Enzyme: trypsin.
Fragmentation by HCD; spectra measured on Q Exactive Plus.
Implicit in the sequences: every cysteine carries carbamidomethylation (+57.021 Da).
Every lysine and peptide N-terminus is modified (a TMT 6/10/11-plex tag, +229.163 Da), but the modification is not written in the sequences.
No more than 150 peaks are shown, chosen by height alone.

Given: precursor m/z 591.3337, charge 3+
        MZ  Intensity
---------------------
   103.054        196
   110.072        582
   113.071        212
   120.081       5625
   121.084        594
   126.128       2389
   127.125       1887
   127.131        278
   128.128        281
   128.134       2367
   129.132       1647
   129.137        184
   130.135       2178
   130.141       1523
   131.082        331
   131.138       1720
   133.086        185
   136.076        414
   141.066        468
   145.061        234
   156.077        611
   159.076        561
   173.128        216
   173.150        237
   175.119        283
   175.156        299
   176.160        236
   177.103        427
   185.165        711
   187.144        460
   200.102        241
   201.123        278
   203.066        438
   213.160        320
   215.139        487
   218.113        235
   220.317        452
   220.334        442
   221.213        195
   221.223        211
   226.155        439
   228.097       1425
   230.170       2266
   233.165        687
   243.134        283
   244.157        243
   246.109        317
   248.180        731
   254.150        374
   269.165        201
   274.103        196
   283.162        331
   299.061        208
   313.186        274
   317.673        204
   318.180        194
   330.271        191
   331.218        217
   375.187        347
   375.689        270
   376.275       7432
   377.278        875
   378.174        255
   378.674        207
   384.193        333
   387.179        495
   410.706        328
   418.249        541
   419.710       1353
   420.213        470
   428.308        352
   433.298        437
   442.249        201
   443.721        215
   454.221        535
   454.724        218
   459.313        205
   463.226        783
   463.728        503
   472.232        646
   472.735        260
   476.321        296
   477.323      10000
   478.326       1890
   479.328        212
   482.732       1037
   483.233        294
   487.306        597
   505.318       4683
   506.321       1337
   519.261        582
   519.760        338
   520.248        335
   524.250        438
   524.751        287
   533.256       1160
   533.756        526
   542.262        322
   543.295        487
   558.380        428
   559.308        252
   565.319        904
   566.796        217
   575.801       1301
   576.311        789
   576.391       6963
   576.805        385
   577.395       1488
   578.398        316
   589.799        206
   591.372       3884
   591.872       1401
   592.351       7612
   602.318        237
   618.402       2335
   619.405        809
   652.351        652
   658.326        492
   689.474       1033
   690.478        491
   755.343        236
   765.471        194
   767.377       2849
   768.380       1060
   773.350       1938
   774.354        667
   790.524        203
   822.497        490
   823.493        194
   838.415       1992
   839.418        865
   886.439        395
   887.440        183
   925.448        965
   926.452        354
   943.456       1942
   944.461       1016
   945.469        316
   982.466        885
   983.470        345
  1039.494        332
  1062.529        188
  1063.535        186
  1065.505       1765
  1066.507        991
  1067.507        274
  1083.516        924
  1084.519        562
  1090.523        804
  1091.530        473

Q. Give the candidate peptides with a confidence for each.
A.
* STFSDASGTLVTK [99%]

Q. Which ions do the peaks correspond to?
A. 477.323 = y2, 376.275 = y1, 576.391 = y3, 120.081 = imm F, 767.377 = b5, 126.128 = reporter, 128.134 = reporter, 230.170 = tag ion, 130.135 = reporter, 838.415 = b6, 478.326 = y2 isotope, 127.125 = reporter, 1065.505 = b9-H2O, 131.138 = reporter, 129.132 = reporter, 130.141 = reporter, 577.395 = y3 isotope, 228.097 = int(SGT-H2O), 768.380 = b5 isotope, 689.474 = y4, 1066.507 = b9-H2O isotope, 925.448 = b7, 1083.516 = b9, 565.319 = b3, 982.466 = b8, 377.278 = y1 isotope, 839.418 = b6 isotope, 185.165 = int(LV-CO), 652.351 = b4, 121.084 = imm F isotope, 1084.519 = b9 isotope, 159.076 = int(AS), 418.249 = b2, 690.478 = y4 isotope, 215.139 = int(TL), 141.066 = int(AS-H2O), 187.144 = int(TL-CO), 203.066 = int(SD), 558.380 = y3-H2O, 926.452 = b7 isotope, 983.470 = b8 isotope, 131.082 = int(AS-CO), 213.160 = int(LV), 246.109 = int(SGT), 578.398 = y3 2nd isotope, 128.128 = reporter, 127.131 = reporter, 201.123 = int(VT), 1067.507 = b9-H2O 2nd isotope, 145.061 = int(SG), 173.128 = int(VT-CO), 479.328 = y2 2nd isotope, 459.313 = y2-H2O, 790.524 = y5, 274.103 = int(SDA), 129.137 = reporter

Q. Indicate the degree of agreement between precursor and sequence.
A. Using the theoretical m/z of 591.3329, one obtains an error of +1.3 ppm.

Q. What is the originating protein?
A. Aspartokinase (DQK91_06760, A0A6P1ZIJ9), residues 230 to 242 (not unique: other genes encoding it, 1).

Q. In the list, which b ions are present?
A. b2, b3, b4, b5, b6, b7, b8 and b9.